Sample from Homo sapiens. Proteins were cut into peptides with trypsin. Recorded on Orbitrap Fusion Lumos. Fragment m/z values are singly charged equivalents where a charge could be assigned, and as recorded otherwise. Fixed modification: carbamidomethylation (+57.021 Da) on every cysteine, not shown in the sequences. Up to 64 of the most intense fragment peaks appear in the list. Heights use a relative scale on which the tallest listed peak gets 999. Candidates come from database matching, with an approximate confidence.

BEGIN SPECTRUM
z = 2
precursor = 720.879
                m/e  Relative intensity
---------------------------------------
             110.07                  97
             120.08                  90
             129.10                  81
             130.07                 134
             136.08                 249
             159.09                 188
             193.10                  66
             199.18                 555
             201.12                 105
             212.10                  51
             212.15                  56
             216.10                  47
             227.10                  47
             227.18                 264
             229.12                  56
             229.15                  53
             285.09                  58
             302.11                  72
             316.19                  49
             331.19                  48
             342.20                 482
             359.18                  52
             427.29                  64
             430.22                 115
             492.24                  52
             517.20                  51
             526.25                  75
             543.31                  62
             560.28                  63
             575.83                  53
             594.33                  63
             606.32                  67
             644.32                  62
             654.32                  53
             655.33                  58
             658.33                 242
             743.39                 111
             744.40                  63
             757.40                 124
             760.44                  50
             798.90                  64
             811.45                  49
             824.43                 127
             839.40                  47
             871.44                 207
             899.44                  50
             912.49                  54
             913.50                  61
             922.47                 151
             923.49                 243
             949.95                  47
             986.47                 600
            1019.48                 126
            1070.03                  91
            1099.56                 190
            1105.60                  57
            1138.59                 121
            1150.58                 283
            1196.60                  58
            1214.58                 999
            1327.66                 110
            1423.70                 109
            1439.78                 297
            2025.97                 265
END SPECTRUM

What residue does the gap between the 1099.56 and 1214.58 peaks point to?
Delta = 115.02; match: aspartate (D) (residue mass 115.03).

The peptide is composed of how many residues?
13 residues long.

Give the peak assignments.
212.15 → y2 +GK(+8.01)
359.18 → y3 +M(+15.99)
430.22 → y4 +A
543.31 → y5 +L
658.33 → y6 +D
757.40 → y7 +V
871.44 → y8 +N
986.47 → y9 +D
1099.56 → y10 +I
1214.58 → y11 +D
1327.66 → y12 +L
227.18 → b2 +IL
342.20 → b3 +D
594.33 → y6-CH4SO
922.47 → y9-CH4SO
1150.58 → y11-CH4SO
655.33 → y12-H2O++
199.18 → a2
201.12 → int LD-CO
229.12 → int LD

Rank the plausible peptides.
#1 ILDIDNVDLAM(+15.99)GK(+8.01) (confidence 99%)